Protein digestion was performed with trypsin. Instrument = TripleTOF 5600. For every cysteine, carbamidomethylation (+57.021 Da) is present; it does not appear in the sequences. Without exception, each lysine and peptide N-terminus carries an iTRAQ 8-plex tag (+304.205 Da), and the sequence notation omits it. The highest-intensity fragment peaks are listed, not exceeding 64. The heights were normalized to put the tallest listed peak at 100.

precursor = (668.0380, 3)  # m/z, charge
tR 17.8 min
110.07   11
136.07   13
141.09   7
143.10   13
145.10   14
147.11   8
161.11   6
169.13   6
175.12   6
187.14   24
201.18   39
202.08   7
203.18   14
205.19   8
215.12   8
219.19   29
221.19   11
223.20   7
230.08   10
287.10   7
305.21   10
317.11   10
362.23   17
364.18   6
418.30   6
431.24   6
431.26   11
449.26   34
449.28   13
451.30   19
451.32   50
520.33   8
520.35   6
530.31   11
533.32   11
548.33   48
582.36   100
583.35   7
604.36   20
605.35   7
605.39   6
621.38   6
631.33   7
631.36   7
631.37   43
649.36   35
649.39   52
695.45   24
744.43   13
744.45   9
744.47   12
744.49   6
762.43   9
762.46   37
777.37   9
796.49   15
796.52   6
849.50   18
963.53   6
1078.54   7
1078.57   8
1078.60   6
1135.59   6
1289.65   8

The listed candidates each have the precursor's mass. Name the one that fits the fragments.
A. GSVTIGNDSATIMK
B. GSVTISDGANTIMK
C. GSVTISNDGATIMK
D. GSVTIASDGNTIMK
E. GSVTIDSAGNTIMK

Answer C: GSVTISNDGATIMK. Compare the matched b and y ions: 10 for A, 10 for B, 13 for C, 9 for D and 9 for E.

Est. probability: 99%
Annotation: [(202.08, "internal-SN"), (230.08, "internal-ND"), (287.10, "internal-NDG"), (305.21, "cleaved tag"), (317.11, "internal-SND"), (362.23, "b1"), (431.26, "b2-H2O"), (449.26, "b2"), (451.32, "y1"), (520.33, "a3"), (530.31, "b3-H2O"), (548.33, "b3"), (582.36, "y2"), (631.37, "b4-H2O"), (649.39, "b4"), (695.45, "y3"), (744.45, "b5-H2O"), (762.46, "b5"), (796.49, "y4"), (849.50, "b6"), (963.53, "b7"), (1078.57, "b8"), (1135.59, "b9"), (1289.65, "b11-H2O")]